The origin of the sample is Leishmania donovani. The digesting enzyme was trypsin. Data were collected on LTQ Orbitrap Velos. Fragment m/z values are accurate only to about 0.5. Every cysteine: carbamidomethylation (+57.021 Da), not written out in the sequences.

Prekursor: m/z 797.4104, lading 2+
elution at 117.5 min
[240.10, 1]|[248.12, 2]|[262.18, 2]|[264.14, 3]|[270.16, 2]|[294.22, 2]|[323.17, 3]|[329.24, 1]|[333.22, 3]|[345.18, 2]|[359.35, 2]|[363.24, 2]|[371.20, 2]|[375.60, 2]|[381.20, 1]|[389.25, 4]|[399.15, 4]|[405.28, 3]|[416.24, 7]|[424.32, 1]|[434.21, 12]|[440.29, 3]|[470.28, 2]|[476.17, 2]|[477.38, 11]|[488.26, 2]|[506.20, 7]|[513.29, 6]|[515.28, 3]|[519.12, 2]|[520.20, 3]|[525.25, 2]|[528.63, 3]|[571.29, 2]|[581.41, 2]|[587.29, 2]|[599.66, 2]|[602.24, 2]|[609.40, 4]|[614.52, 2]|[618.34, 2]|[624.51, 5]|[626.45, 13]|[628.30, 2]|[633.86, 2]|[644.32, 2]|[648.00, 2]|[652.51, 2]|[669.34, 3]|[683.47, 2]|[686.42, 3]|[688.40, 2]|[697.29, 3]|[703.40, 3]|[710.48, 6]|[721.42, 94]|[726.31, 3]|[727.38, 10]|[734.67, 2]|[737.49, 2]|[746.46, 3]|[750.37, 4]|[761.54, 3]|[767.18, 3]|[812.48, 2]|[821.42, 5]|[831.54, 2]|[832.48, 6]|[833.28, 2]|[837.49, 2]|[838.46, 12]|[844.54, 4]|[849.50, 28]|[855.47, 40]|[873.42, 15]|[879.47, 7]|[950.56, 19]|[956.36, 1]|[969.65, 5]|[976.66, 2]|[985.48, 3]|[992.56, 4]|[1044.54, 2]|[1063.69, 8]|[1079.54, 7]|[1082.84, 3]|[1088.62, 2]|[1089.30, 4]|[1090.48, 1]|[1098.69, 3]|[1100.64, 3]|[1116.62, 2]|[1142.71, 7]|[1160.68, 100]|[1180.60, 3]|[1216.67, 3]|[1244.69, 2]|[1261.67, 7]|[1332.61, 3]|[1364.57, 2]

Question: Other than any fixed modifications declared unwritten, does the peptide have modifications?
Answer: Nope.

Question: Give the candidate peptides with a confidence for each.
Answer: FGQTPLTQPFGGTSR
Probability: 0.99

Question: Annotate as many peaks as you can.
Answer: b3 (333.22), y3 (363.24), b4-H2O (416.24), b4 (434.21), y5 (477.38), b5-H2O (513.29), y6 (624.51), b6-H2O (626.45), y7-H2O (703.40), y7 (721.42), b7-H2O (727.38), y8-NH3 (832.48), y8 (849.50), b8-H2O (855.47), b8 (873.42), y9 (950.56), y10 (1063.69), b10-NH3 (1100.64), y11-H2O (1142.71), y11 (1160.68), y12 (1261.67), b13 (1332.61)

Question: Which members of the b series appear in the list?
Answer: b3, b4, b8 and b13.

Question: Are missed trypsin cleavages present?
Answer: Zero missed sites.